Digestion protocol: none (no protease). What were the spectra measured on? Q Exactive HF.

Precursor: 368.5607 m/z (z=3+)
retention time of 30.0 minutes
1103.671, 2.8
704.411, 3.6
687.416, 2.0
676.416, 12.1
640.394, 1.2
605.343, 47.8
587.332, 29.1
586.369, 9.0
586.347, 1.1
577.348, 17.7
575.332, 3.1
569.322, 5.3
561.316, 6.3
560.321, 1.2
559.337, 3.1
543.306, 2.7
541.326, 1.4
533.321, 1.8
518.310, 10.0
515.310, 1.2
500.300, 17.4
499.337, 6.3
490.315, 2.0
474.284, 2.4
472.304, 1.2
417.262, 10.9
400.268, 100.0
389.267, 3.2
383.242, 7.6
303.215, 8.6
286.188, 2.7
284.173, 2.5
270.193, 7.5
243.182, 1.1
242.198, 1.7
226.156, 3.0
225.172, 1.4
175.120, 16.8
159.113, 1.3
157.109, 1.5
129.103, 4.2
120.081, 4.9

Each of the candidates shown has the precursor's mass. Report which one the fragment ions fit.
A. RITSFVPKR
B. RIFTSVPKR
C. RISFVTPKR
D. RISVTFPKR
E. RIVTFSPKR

Option B: RIFTSVPKR. The matched b and y ions number 8 for A, 12 for B, 6 for C, 6 for D and 6 for E.

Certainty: very strong, 99%
Annotation: 120.081 = F immonium; 157.109 = y1-H2O; 175.120 = y1; 226.156 = int PK; 242.198 = a2; 270.193 = b2; 286.188 = y2-NH3; 303.215 = y2; 383.242 = y3-NH3; 389.267 = a3; 400.268 = y3; 417.262 = b3; 474.284 = y8++; 490.315 = a4; 499.337 = y4; 500.300 = b4-H2O; 518.310 = b4; 577.348 = a5; 586.369 = y5; 587.332 = b5-H2O; 605.343 = b5; 676.416 = a6; 687.416 = y6; 704.411 = b6; 1103.671 = parent